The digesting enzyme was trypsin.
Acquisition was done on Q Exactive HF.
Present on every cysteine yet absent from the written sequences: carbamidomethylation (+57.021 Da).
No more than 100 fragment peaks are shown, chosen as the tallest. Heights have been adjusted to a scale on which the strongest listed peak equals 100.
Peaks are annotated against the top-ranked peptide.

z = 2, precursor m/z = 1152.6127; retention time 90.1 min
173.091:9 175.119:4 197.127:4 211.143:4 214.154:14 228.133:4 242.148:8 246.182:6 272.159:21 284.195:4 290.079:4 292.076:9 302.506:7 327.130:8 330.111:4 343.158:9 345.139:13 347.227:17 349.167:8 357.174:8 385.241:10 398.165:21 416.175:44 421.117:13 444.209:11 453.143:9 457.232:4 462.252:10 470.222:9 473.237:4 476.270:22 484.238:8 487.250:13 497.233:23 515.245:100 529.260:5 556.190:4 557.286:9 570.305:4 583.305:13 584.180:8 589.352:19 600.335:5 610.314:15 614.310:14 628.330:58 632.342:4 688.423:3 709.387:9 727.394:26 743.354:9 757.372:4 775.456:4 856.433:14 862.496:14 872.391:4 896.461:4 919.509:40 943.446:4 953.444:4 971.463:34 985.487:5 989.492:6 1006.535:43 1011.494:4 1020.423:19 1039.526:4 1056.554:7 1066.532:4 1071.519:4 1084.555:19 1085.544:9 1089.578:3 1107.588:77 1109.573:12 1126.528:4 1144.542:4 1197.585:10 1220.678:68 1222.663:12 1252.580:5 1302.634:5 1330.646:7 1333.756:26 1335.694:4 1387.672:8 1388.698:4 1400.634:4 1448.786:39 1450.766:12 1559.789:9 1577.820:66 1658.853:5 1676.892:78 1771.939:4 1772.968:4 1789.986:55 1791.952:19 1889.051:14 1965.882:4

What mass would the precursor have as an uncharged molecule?
A neutral mass of 2303.211 Da follows from (m/z − 1.00728) × 2.

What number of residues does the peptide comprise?
Residues: 23.

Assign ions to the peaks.
246.182 [y2], 347.227 [y3], 476.270 [y4], 589.352 [y5], 688.423 [y6], 775.456 [y7], 862.496 [y8], 919.509 [y9], 1006.535 [y10], 1107.588 [y11], 1220.678 [y12], 1333.756 [y13], 1448.786 [y14], 1577.820 [y15], 1676.892 [y16], 1789.986 [y17], 1889.051 [y18], 345.139 [b4], 416.175 [b5], 515.245 [b6], 628.330 [b7], 727.394 [b8], 856.433 [b9], 971.463 [b10], 1084.555 [b11], 1089.578 [y11-H2O], 1559.789 [y15-H2O], 1658.853 [y16-H2O], 1771.939 [y17-H2O], 1772.968 [y17-NH3], 327.130 [b4-H2O], 398.165 [b5-H2O], 497.233 [b6-H2O], 610.314 [b7-H2O], 709.387 [b8-H2O], 953.444 [b10-H2O], 1066.532 [b11-H2O], 487.250 [a6], 600.335 [a7], 1056.554 [a11], 173.091 [TA internal], 272.159 [TAV internal], 284.195 [AVI internal], 385.241 [TAVI internal], 457.232 [IVED internal]

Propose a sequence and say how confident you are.
AGDTAVIVEDIITSGSSVIETVK, near certain

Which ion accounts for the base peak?
At m/z 515.245 the ion is b6, which denotes the first 6 residues (AGDTAV), charge 1+.

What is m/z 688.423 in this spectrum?
The signal at m/z 688.423 corresponds to y6, namely the last 6 residues (VIETVK), charge 1+.

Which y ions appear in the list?
y2, y3, y4, y5, y6, y7, y8, y9, y10, y11, y12, y13, y14, y15, y16, y17 and y18.